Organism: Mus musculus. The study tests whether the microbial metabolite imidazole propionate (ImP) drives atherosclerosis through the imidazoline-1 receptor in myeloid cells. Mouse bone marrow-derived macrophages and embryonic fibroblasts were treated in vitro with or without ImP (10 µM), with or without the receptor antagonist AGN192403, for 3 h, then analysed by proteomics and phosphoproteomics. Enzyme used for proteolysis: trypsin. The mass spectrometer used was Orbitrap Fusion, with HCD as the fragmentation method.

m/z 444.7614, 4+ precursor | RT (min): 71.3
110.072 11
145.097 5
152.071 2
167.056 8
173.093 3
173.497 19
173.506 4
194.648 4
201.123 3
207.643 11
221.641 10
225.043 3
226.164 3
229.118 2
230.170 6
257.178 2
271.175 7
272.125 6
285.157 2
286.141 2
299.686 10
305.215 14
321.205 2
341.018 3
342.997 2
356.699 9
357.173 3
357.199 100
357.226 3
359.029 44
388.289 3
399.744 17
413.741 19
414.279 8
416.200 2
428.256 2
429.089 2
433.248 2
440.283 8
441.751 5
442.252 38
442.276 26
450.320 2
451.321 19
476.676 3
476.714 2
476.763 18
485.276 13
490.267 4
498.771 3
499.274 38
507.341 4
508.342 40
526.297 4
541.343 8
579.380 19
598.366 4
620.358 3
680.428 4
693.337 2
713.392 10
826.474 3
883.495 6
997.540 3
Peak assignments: 110.07 = H immonium; 145.10 = internal TA-CO; 173.09 = internal TA; 201.12 = internal VT; 221.64 = b1++; 226.16 = y1++; 229.12 = internal DL; 271.18 = b2++; 272.13 = internal VGD; 285.16 = internal LGN; 286.14 = internal GDL; 299.69 = b3++; 305.22 = intact tag; 357.20 = b4++; 413.74 = b5++; 414.28 = a1; 433.25 = b6-H2O++; 442.25 = b6++; 442.28 = b1; 451.32 = y1; 490.27 = b7-H2O++; 499.27 = b7++; 508.34 = y2; 541.34 = b2; 579.38 = y3; 598.37 = b3; 680.43 = y4; 713.39 = b4; 826.47 = b5; 883.50 = b6; 997.54 = b7
ID: [TMTpro]-HVGDLGNVTAGK[TMTpro]
Estimated confidence: 99%
Modifications: a TMTpro tag on the N-terminus and a TMTpro tag on K12; Elemental formula: C65[13C]14H132N18[15N]4O23; Precursor error: -1.2 ppm; Explained intensity: 66%; Protein: Superoxide dismutase [Cu-Zn] (Sod1, P08228); Position in protein: 81-92; Organism: Mus musculus; Measured neutral mass: 1775.016 Da